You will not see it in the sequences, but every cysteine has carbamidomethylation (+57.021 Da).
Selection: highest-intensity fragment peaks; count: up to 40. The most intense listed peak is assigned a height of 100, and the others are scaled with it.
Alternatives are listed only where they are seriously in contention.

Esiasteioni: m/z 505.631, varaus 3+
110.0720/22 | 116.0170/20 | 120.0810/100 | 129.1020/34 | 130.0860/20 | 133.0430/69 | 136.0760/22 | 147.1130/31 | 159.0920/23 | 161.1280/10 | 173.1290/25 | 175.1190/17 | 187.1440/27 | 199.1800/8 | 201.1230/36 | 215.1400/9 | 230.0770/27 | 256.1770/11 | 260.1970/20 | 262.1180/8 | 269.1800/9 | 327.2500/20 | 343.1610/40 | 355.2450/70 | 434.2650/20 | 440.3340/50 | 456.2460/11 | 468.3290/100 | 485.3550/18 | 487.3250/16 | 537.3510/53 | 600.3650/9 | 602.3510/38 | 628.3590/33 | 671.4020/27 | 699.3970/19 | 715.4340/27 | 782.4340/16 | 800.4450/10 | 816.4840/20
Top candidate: RVVICATIDNLLK
Estimated confidence: almost certain, 99%
Intensity explained: 75%
Bond coverage: 11 of 12
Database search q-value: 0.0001
Source protein: Protein arg-6, mitochondrial (arg-6, P54898)
Position in protein: 834-846
Taxon: Neurospora crassa
Precursor neutral mass: 1513.871 Da
Order not shown by the fragments: R1-V2
Annotated peaks: 120.0810 = b2-NH3++; 129.1020 = y1-H2O; 130.0860 = y1-NH3; 133.0430 = imm C(cam); 147.1130 = y1; 187.1440 = y3++; 215.1400 = internal-TI; 230.0770 = internal-DN; 256.1770 = b2; 260.1970 = y2; 327.2500 = a3; 343.1610 = internal-IDN; 355.2450 = b3; 440.3340 = a4; 456.2460 = internal-IDNL; 468.3290 = b4; 487.3250 = y4; 600.3650 = a5; 602.3510 = y5; 628.3590 = b5; 671.4020 = a6; 699.3970 = b6; 715.4340 = y6; 782.4340 = b7-H2O; 800.4450 = b7; 816.4840 = y7

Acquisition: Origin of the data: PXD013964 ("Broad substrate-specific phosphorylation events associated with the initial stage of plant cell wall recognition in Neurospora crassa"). The specimen is from Neurospora crassa. Sample conditions: strain: FGSC 2489; genotype: wild type; medium: Vogel's salts, pre-grown on 2% sucrose; treatment: glucomannodextrins; dose: 2 mM; time: 2 minute. The proteins underwent trypsin digestion. Instrument of acquisition: Q Exactive.